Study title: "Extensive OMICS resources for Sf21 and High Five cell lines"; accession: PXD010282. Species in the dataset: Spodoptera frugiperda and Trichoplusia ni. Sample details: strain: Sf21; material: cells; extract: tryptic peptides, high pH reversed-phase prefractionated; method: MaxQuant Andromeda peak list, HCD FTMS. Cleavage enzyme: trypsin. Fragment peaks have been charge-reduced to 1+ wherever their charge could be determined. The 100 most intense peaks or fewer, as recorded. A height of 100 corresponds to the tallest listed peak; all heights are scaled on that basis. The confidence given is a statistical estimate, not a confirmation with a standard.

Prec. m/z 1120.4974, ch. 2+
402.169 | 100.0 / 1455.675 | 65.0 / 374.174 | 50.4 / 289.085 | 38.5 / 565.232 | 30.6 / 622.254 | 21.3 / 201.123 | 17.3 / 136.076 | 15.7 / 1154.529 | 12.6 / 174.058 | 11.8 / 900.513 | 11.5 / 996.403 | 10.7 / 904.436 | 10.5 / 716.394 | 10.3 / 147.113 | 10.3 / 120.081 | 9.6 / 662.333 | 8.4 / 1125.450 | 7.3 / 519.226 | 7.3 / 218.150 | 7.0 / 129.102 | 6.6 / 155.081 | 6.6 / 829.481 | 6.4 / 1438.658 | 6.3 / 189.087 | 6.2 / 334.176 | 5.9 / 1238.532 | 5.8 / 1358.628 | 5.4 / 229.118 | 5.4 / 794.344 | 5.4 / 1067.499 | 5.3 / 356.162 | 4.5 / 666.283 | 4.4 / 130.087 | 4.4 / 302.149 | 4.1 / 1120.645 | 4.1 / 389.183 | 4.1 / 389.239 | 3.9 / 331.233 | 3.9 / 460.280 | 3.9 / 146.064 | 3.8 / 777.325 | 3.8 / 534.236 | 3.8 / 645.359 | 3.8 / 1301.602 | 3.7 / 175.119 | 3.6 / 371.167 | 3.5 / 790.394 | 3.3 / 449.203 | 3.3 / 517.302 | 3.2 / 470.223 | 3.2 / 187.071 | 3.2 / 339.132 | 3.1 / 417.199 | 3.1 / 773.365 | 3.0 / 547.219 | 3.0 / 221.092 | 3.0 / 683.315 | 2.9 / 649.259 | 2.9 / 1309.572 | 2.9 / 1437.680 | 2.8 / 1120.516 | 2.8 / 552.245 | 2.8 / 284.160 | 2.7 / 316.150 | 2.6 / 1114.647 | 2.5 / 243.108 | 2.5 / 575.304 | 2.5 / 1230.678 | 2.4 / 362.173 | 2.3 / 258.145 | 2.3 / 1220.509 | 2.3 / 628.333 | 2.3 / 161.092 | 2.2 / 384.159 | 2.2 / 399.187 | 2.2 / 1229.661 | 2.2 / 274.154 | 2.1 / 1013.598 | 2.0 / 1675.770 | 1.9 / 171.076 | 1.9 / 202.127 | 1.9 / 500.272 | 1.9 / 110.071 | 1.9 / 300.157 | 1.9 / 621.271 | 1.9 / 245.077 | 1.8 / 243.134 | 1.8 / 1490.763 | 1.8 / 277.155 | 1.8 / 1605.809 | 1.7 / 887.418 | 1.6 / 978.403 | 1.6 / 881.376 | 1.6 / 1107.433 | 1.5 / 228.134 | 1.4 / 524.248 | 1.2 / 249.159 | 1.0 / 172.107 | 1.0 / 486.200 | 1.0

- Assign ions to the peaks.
  147.113 y1, 218.150 y2, 331.233 y3, 460.280 y4, 575.304 y5, 662.333 y6, 790.394 y7, 904.436 y8, 1067.499 y9, 1154.529 y10, 1301.602 y11, 1358.628 y12, 1455.675 y13, 1675.770 y15, 174.058 b1, 289.085 b2, 402.169 b3, 565.232 b4, 622.254 b5, 129.102 y1-18, 130.087 y1-17, 201.123 y2-17, 773.365 y7-17, 887.418 y8-17, 1438.658 y13-17, 384.159 b3-18, 547.219 b4-18, 146.064 a1, 374.174 a3, 155.081 internal PG, 221.092 internal YG, 229.118 internal DI, 243.108 internal NQ, 243.134 internal EL, 245.077 internal DE, 249.159 internal IY-28, 277.155 internal IY, 302.149 internal PGF, 334.176 internal IYG, 389.183 internal PGFS, 449.203 internal DIYG, 552.245 internal PGFSY, 666.283 internal PGFSYN, 120.081 imm(F), 136.076 imm(Y), 202.127 y2-17+i

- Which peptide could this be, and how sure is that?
  [+42.0106]-MDIYGYPGFSYNQSDELAK
Reliability: very high

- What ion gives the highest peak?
  m/z 402.169 is labelled b3, which refers to the first 3 residues (MDI), charge 1+.

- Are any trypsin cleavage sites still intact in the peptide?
  Zero.

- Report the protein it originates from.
  SFRICE_001081 (LOC118275084, A0A2H1V8E1, Spodoptera frugiperda), residues 1 to 19.

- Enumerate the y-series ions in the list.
  y1, y2, y3, y4, y5, y6, y7, y8, y9, y10, y11, y12, y13 and y15.